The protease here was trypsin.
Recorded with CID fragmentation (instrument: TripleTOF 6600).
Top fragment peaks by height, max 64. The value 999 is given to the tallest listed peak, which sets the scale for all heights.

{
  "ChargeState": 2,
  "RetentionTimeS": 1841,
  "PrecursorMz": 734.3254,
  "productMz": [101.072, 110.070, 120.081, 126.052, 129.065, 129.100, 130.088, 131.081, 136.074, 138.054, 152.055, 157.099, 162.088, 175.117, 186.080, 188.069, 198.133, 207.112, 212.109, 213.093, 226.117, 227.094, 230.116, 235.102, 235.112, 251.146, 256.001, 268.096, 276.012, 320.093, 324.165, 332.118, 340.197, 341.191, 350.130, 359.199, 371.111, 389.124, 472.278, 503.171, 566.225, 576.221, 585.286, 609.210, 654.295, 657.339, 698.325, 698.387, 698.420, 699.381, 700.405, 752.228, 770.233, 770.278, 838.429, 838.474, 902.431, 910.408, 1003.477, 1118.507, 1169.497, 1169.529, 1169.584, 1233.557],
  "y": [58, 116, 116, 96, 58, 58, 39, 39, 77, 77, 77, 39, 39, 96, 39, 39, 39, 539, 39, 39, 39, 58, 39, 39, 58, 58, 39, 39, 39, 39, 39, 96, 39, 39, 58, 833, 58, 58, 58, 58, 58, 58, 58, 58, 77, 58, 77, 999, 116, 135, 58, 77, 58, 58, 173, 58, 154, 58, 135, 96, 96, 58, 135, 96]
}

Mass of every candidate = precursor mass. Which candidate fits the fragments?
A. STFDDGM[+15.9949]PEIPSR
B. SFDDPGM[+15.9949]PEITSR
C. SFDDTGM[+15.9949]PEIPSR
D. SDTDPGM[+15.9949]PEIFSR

Answer: C

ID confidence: 0.99
Matched peaks: 175.117 y(1); 359.199 y(3); 472.278 y(4); 698.387 y(6); 902.431 y(8); 1003.477 y(9); 1118.507 y(10); 1233.557 y(11); 235.112 b(2); 350.130 b(3); 770.278 b(7); 341.191 y(3)-H2O; 838.429 y(8)-CH4SO; 1169.529 y(11)-CH4SO; 332.118 b(3)-H2O; 207.112 a(2); 389.124 DDTG internal; 120.081 F immonium